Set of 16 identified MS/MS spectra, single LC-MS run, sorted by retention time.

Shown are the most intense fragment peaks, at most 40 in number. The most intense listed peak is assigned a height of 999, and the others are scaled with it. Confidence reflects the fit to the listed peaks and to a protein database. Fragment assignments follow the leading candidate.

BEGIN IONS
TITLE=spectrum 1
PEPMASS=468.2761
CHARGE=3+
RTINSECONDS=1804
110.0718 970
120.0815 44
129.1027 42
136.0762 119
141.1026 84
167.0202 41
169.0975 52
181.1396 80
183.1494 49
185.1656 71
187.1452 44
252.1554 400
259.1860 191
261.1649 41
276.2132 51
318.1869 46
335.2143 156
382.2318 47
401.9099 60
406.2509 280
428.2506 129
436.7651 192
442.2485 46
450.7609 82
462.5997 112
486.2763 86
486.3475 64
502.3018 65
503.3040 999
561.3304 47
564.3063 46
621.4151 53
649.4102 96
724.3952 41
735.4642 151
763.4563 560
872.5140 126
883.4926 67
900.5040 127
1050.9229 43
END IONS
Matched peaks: 181.1396 y1 | 335.2143 y3 | 406.2509 y4 | 503.3040 y5 | 252.1554 y5(2+) | 564.3063 y10(2+) | 276.2132 b2 | 486.3475 b4 | 649.4102 b5 | 763.4563 b6 | 382.2318 b6(2+) | 450.7609 b7(2+) | 261.1649 y2-NH3 | 318.1869 y3-NH3 | 486.2763 y5-NH3 | 259.1860 b2-NH3 | 883.4926 b7-NH3 | 442.2485 b7-NH3(2+) | 621.4151 a5 | 735.4642 a6 | 462.5997 precursor-NH3(3+) | 141.1026 int PA-CO | 169.0975 int PA | 110.0718 imm H | 136.0762 imm Y
Peptide call: LR(+6.02)PLYNHPAGPR(+6.02) (prob. 0.99)
Modifications: a heavy SILAC label on R2 and a heavy SILAC label on R12; Theoretical neutral mass: 1401.8032 Da; Cleavages seen: 8 of 11; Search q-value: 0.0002; Taxon: Homo sapiens

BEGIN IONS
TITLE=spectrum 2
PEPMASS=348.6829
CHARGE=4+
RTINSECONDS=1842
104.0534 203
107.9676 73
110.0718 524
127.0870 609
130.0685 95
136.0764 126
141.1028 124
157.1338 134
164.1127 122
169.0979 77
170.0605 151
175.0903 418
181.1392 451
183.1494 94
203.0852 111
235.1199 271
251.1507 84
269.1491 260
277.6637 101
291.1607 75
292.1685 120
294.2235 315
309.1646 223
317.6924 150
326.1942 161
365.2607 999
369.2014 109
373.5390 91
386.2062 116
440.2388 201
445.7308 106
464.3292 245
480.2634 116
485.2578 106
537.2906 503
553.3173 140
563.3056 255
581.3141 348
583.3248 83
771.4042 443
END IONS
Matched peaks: 181.1392 y1 | 369.2014 y3 | 440.2388 y4 | 537.2906 y5 | 269.1491 y5(2+) | 771.4042 y7 | 386.2062 y7(2+) | 373.5390 y10(3+) | 203.0852 b2 | 164.1127 y1-NH3 | 175.0903 a2 | 104.0534 imm M | 110.0718 imm H
Peptide call: AMAPLHPHPAGMR(+6.02) (prob. 0.99)
Modifications: a heavy SILAC label on R13; Theoretical neutral mass: 1390.7058 Da; Cleavages seen: 7 of 12; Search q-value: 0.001; Taxon: Homo sapiens

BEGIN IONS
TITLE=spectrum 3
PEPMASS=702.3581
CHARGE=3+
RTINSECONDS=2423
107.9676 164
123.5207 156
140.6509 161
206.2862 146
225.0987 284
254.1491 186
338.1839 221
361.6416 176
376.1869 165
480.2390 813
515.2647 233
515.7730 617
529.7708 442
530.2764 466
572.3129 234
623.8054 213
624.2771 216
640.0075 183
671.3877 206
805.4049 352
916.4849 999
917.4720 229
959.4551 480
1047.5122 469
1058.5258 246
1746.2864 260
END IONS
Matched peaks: 572.3129 y6 | 671.3877 y7 | 916.4849 y10 | 1047.5122 y11 | 225.0987 b2 | 338.1839 b3 | 805.4049 b8 | 959.4551 b10 | 480.2390 b10(2+) | 1058.5258 b11 | 529.7708 b11(2+) | 623.8054 b13(2+) | 515.2647 y11-H2O(2+) | 254.1491 int PGV | 530.2764 b11(2+) M+1
Peptide call: SHLVHGSSPGVMGTSVATSASK(+8.01) (prob. 0.90)
Modifications: a heavy SILAC label on K22; Theoretical neutral mass: 2104.0463 Da; Cleavages seen: 9 of 21; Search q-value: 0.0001; Taxon: Homo sapiens

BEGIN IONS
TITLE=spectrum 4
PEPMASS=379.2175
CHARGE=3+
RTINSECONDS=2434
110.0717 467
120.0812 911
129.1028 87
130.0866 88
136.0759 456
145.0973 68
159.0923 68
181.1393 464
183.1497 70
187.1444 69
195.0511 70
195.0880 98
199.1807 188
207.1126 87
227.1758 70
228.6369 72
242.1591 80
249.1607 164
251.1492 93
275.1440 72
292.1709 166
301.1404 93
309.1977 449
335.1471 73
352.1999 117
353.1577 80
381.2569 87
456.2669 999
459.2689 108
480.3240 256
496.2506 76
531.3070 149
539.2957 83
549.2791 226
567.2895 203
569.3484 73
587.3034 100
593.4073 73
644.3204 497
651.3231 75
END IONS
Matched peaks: 181.1393 y1 | 309.1977 y2 | 456.2669 y3 | 228.6369 y3(2+) | 569.3484 y4 | 352.1999 b3 | 496.2506 b5 | 567.2895 b6 | 292.1709 y2-NH3 | 549.2791 b6-H2O | 275.1440 b6-H2O(2+) | 187.1444 a2 | 539.2957 a6 | 195.0880 int HG | 251.1492 int LH | 353.1577 int HGSA | 110.0717 imm H | 120.0812 imm F
Peptide call: TLHGSALFQR(+6.02) (prob. 0.99)
Modifications: a heavy SILAC label on R10; Theoretical neutral mass: 1134.6241 Da; Cleavages seen: 6 of 9; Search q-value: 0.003; Taxon: Homo sapiens

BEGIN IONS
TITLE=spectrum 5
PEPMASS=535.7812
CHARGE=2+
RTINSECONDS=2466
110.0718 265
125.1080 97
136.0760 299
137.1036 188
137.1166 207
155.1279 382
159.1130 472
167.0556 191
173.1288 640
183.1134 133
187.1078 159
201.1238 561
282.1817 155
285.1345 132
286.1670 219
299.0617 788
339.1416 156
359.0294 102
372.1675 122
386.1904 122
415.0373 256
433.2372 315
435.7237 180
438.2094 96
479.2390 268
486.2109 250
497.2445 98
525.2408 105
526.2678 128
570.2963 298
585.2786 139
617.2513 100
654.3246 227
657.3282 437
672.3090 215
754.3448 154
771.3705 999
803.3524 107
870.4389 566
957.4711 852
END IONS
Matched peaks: 155.1279 y1 | 286.1670 y2 | 433.2372 y3 | 570.2963 y4 | 657.3282 y5 | 771.3705 y6 | 386.1904 y6(2+) | 870.4389 y7 | 435.7237 y7(2+) | 957.4711 y8 | 479.2390 y8(2+) | 201.1238 b2 | 137.1166 y1-H2O | 754.3448 y6-NH3 | 183.1134 b2-H2O | 282.1817 b3-H2O | 173.1288 a2 | 159.1130 int SV-CO | 187.1078 int SV | 285.1345 int HF | 339.1416 int NSH | 372.1675 int SHF | 438.2094 int VNSH | 486.2109 int NSHF | 110.0718 imm H
Peptide call: LSVNSHFMK(+8.01) (prob. 0.99)
Modifications: a heavy SILAC label on K9; Theoretical neutral mass: 1069.5470 Da; Cleavages seen: 8 of 8; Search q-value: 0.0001; Taxon: Homo sapiens

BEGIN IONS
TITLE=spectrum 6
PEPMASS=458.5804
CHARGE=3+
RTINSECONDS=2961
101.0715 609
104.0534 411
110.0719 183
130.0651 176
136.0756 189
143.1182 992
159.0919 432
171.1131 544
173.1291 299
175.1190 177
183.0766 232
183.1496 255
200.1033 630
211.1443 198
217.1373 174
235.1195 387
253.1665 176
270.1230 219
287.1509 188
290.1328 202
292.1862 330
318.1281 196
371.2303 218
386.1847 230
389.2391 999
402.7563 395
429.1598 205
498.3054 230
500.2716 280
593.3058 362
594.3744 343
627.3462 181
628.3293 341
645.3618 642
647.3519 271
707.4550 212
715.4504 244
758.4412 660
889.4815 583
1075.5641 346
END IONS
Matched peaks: 292.1862 y2 | 389.2391 y3 | 645.3618 y5 | 758.4412 y6 | 889.4815 y7 | 1075.5641 y8 | 171.1131 b2 | 371.2303 y3-H2O | 500.2716 y4-NH3 | 628.3293 y5-NH3 | 143.1182 a2 | 200.1033 int AQ | 235.1195 int PH | 290.1328 int WM-CO | 318.1281 int WM | 386.1847 int AQW | 101.0715 imm Q | 104.0534 imm M | 110.0719 imm H | 159.0919 imm W
Peptide call: VAQWMIQQPHK(+8.01) (prob. 0.99)
Modifications: a heavy SILAC label on K11; Theoretical neutral mass: 1372.7165 Da; Cleavages seen: 7 of 10; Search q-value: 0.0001; Taxon: Homo sapiens

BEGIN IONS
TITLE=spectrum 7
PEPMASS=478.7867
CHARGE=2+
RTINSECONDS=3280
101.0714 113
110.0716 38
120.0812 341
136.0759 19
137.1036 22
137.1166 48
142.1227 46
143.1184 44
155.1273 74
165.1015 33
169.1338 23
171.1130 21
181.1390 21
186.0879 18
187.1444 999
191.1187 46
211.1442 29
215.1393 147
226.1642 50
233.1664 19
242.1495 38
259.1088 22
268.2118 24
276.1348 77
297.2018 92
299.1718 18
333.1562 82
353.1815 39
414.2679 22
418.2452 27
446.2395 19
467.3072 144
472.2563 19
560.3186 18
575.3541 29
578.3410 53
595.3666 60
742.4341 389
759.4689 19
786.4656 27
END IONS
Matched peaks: 155.1273 y1 | 226.1642 y2 | 297.2018 y3 | 467.3072 y5 | 595.3666 y6 | 742.4341 y7 | 215.1393 b2 | 137.1166 y1-H2O | 578.3410 y6-NH3 | 472.2563 b4-H2O | 187.1444 a2 | 143.1184 int GI-CO | 171.1130 int GI | 186.0879 int QG | 242.1495 int GIA | 276.1348 int FQ | 299.1718 int QGI | 333.1562 int FQG | 446.2395 int IFQG | 101.0714 imm Q | 120.0812 imm F
Peptide call: TIFQGIAAK(+8.01) (prob. 0.99)
Modifications: a heavy SILAC label on K9; Theoretical neutral mass: 955.5582 Da; Cleavages seen: 6 of 8; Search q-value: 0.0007; Taxon: Homo sapiens

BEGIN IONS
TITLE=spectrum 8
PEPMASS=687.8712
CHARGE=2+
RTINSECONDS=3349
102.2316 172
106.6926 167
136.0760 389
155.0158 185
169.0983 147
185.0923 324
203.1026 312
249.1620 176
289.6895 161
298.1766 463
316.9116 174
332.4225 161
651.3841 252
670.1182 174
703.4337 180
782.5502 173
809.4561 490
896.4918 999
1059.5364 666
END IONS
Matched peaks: 651.3841 y6 | 809.4561 y8 | 896.4918 y9 | 1059.5364 y10 | 203.1026 b2 | 185.0923 b2-H2O | 298.1766 b3-H2O | 136.0760 imm Y
Peptide call: TTLYSGTGLSVNR(+6.02) (prob. 0.90)
Modifications: a heavy SILAC label on R13; Theoretical neutral mass: 1373.7246 Da; Cleavages seen: 5 of 12; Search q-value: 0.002; Taxon: Homo sapiens

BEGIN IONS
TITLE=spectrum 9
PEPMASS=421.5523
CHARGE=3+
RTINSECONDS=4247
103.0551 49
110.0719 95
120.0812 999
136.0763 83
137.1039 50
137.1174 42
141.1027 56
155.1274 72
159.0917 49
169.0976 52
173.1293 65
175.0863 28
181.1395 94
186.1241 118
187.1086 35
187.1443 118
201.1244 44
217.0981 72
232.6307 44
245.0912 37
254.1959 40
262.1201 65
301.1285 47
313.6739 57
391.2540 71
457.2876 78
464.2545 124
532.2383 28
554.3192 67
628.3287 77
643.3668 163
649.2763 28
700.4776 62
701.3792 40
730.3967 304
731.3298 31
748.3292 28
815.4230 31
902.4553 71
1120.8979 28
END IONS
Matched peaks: 155.1274 y1 | 254.1959 y2 | 391.2540 y3 | 554.3192 y4 | 701.3792 y5 | 815.4230 y6 | 902.4553 y7 | 262.1201 b2 | 137.1174 y1-H2O | 245.0912 b2-NH3 | 169.0976 int VS-H2O | 187.1086 int VS | 301.1285 int YH | 110.0719 imm H | 120.0812 imm F | 136.0763 imm Y
Peptide call: FNVSNFYHVK(+8.01) (prob. 0.99)
Modifications: a heavy SILAC label on K10; Theoretical neutral mass: 1261.6335 Da; Cleavages seen: 8 of 9; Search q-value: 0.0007; Taxon: Homo sapiens

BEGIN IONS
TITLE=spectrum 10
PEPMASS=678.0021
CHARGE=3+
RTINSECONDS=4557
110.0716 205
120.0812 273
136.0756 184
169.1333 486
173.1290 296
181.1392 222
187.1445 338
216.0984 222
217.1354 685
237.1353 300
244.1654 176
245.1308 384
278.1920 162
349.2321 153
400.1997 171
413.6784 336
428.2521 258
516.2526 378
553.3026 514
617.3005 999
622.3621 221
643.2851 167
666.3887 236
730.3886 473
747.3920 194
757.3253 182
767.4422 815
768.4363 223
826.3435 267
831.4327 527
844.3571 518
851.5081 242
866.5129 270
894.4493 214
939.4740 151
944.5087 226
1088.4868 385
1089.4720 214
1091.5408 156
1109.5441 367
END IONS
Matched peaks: 181.1392 y1 | 516.2526 y4 | 617.3005 y5 | 730.3886 y6 | 831.4327 y7 | 944.5087 y8 | 237.1353 b2 | 400.1997 b3 | 643.2851 b5 | 757.3253 b6 | 844.3571 b7 | 1088.4868 b9 | 553.3026 y5-CH4SO | 666.3887 y6-CH4SO | 826.3435 b7-H2O | 413.6784 b7-H2O(2+) | 217.1354 int PF-CO | 245.1308 int PF | 110.0716 imm H | 120.0812 imm F | 136.0756 imm Y
Peptide call: VHYENNSPFLTITSM(+15.99)TR(+6.02) (prob. 0.99)
Modifications: oxidation on M15 and a heavy SILAC label on R17; Theoretical neutral mass: 2030.9827 Da; Cleavages seen: 11 of 16; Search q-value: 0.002; Taxon: Homo sapiens

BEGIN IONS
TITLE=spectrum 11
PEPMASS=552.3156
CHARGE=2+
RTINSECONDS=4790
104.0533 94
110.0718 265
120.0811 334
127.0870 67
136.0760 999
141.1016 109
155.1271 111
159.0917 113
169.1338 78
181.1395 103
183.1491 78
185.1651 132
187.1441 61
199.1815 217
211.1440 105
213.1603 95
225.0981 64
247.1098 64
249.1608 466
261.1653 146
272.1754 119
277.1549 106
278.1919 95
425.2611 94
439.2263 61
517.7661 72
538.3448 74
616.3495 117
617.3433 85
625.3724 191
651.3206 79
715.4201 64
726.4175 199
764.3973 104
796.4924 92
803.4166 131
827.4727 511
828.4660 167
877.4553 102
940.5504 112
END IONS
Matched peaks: 181.1395 y1 | 278.1919 y2 | 425.2611 y3 | 538.3448 y4 | 625.3724 y5 | 726.4175 y6 | 827.4727 y7 | 940.5504 y8 | 277.1549 b2 | 261.1653 y2-NH3 | 249.1608 a2 | 120.0811 imm F | 136.0760 imm Y
Peptide call: YLTTSLFPR(+6.02) (prob. 0.99)
Modifications: a heavy SILAC label on R9; Theoretical neutral mass: 1102.6118 Da; Cleavages seen: 8 of 8; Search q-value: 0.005; Taxon: Homo sapiens

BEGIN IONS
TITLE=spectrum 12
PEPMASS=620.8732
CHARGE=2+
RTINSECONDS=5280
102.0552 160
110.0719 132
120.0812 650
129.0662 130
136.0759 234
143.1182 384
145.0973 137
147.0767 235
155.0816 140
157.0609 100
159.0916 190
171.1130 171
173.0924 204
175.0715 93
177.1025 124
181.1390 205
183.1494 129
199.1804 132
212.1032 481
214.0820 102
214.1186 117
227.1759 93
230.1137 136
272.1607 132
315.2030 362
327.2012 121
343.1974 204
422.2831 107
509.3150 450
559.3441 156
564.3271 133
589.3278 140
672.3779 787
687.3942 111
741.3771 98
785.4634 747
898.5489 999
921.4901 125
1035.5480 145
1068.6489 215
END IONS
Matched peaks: 181.1390 y1 | 509.3150 y5 | 672.3779 y6 | 785.4634 y7 | 898.5489 y8 | 1068.6489 y10 | 173.0924 b2 | 230.1137 b3 | 343.1974 b4 | 155.0816 b2-H2O | 212.1032 b3-H2O | 145.0973 a2 | 315.2030 a4 | 143.1182 int GI-CO | 171.1130 int GI | 199.1804 int IL-CO | 227.1759 int IL | 272.1607 int TGI | 136.0759 imm Y
Peptide call: ATGILLYGLASR(+6.02) (prob. 0.99)
Modifications: a heavy SILAC label on R12; Theoretical neutral mass: 1239.7283 Da; Cleavages seen: 7 of 11; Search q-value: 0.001; Taxon: Homo sapiens

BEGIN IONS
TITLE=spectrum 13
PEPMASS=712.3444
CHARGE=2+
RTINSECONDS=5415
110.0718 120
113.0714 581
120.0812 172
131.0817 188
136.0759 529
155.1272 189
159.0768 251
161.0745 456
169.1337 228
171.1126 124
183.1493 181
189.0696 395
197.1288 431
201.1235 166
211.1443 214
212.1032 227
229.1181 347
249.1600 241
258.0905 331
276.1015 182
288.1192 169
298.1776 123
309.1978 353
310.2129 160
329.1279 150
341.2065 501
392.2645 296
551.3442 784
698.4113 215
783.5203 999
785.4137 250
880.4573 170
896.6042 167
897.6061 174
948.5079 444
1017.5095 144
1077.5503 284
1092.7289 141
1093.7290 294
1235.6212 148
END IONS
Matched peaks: 155.1272 y1 | 341.2065 y2 | 551.3442 y4 | 698.4113 y5 | 948.5079 y7 | 1077.5503 y8 | 1235.6212 y10 | 189.0696 b2 | 276.1015 b3 | 258.0905 b3-H2O | 329.1279 b4-H2O | 161.0745 a2 | 131.0817 int SA-CO | 159.0768 int SA | 183.1493 int PI-CO | 211.1443 int PI | 288.1192 int SAE | 120.0812 imm F | 136.0759 imm Y
Peptide call: GMSAEYSFPIWK(+8.01) (prob. 0.99)
Modifications: a heavy SILAC label on K12; Theoretical neutral mass: 1422.6733 Da; Cleavages seen: 8 of 11; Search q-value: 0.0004; Taxon: Homo sapiens

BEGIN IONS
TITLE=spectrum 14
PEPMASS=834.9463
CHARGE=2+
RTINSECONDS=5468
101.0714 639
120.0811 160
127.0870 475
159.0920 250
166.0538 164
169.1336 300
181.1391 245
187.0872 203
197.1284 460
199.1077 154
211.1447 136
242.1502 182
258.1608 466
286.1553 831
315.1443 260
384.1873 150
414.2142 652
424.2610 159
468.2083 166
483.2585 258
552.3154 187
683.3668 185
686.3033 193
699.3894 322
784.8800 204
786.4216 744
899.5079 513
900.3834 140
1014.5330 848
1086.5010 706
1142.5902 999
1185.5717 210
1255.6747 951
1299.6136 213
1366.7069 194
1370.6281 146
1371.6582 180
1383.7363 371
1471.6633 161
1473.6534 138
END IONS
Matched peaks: 181.1391 y1 | 424.2610 y4 | 552.3154 y5 | 699.3894 y6 | 786.4216 y7 | 899.5079 y8 | 1014.5330 y9 | 1142.5902 y10 | 1255.6747 y11 | 1383.7363 y12 | 286.1553 b2 | 414.2142 b3 | 1366.7069 y12-NH3 | 683.3668 y12-H2O(2+) | 258.1608 a2 | 242.1502 int QL | 315.1443 int WQ | 101.0714 imm Q | 120.0811 imm F | 159.0920 imm W
Peptide call: VWQLQDLSFQTAAR(+6.02) (prob. 0.99)
Modifications: a heavy SILAC label on R14; Theoretical neutral mass: 1667.8727 Da; Cleavages seen: 10 of 13; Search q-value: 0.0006; Taxon: Homo sapiens

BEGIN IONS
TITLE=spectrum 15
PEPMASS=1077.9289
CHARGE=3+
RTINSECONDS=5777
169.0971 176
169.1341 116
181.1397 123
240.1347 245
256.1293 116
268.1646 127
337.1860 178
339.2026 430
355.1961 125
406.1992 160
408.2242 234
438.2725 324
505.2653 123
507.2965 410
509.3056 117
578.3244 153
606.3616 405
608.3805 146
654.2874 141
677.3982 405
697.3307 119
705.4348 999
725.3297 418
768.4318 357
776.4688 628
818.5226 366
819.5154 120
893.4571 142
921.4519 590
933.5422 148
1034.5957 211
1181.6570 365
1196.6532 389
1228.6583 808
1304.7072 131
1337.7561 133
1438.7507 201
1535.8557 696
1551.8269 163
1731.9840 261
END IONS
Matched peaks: 181.1397 y1 | 608.3805 y5 | 705.4348 y6 | 818.5226 y7 | 933.5422 y8 | 1034.5957 y9 | 1181.6570 y10 | 1337.7561 y12 | 1535.8557 y14 | 768.4318 y14(2+) | 1731.9840 y16 | 1228.6583 y24(2+) | 268.1646 b3 | 339.2026 b4 | 507.2965 b6 | 578.3244 b7 | 677.3982 b8 | 776.4688 b9 | 1196.6532 y24-CH4SO(2+) | 169.0971 int AP | 240.1347 int APA | 256.1293 int PTG | 337.1860 int APAP | 355.1961 int VPTG | 408.2242 int PAPAA | 438.2725 int PAAVV
Peptide call: VAPAPAAVVPPTGPGM(+15.99)APVPTGVFTDIPISNIR(+6.02) (prob. 0.98)
Modifications: oxidation on M16 and a heavy SILAC label on R33; Theoretical neutral mass: 3230.7469 Da; Cleavages seen: 16 of 32; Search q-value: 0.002; Taxon: Homo sapiens

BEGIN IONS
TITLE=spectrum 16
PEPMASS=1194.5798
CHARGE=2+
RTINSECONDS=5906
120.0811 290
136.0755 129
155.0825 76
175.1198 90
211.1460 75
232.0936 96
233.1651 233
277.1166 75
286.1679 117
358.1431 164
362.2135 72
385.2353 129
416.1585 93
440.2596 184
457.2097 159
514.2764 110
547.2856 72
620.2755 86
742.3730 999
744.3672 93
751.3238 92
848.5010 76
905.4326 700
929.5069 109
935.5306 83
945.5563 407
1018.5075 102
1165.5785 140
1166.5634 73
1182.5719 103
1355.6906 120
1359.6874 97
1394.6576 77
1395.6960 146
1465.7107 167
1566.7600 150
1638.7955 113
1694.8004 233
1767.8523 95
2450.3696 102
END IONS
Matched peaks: 286.1679 y2 | 385.2353 y3 | 514.2764 y4 | 742.3730 y6 | 905.4326 y7 | 1018.5075 y8 | 1165.5785 y9 | 1465.7107 y12 | 1566.7600 y13 | 233.1651 a2 | 232.0936 int SGS | 358.1431 int PME | 457.2097 int PMEV | 120.0811 imm F | 136.0755 imm Y
Peptide call: FISGSMAGATAQTFIYPMEVMK(+8.01) (prob. 0.90)
Modifications: a heavy SILAC label on K22; Theoretical neutral mass: 2387.1455 Da; Cleavages seen: 9 of 21; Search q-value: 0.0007; Taxon: Homo sapiens

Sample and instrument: Taxonomy: Homo sapiens. Recorded for this sample: strain: SNU-1; material: cells; health: stomach cancer; fraction: fraction 7. Proteins were cut into peptides with trypsin. Setup: Q Exactive, HCD.